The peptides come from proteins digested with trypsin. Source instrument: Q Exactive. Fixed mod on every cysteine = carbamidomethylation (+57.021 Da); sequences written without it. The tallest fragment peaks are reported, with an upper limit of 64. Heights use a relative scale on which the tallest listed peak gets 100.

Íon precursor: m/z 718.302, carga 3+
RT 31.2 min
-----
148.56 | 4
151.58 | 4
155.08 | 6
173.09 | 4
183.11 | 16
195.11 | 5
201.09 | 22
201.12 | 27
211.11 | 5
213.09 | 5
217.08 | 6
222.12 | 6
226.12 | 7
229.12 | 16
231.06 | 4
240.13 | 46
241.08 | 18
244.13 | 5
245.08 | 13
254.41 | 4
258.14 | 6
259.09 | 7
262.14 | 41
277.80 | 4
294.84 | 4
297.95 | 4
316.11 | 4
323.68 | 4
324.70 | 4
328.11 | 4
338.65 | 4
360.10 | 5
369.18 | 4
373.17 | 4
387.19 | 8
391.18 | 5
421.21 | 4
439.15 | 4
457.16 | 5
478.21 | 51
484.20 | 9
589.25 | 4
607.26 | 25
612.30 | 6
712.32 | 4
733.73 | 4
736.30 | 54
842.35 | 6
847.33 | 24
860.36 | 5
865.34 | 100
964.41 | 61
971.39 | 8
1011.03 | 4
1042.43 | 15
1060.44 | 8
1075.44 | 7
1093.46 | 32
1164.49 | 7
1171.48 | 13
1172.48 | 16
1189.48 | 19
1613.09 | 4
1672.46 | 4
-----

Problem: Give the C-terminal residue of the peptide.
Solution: The residue is lysine (K).

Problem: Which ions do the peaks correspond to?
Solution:
262.14 → y2
391.18 → y3
478.21 → y4
607.26 → y5
736.30 → y6
865.34 → y7
964.41 → y8
1093.46 → y9
1164.49 → y10
258.14 → b2
387.19 → b3
373.17 → b6²⁺
860.36 → b7
1060.44 → b9
1189.48 → b10
244.13 → y2-H2O
589.25 → y5-H2O
847.33 → y7-H2O
1075.44 → y9-H2O
240.13 → b2-H2O
369.18 → b3-H2O
484.20 → b4-H2O
612.30 → b5-H2O
842.35 → b7-H2O
971.39 → b8-H2O
1042.43 → b9-H2O
1171.48 → b10-H2O
173.09 → EA-CO internal
201.09 → EA internal
201.12 → EV-CO internal
211.11 → EV-H2O internal
217.08 → ES internal
229.12 → EV internal
231.06 → DD internal
241.08 → EE-H2O internal
245.08 → ED internal
259.09 → EE internal
316.11 → DEA internal
360.10 → DDE internal
1172.48 → b10-H2O 13C

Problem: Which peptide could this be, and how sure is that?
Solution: EKEDKDDEAEVEEESEDK
Est. probability: 99%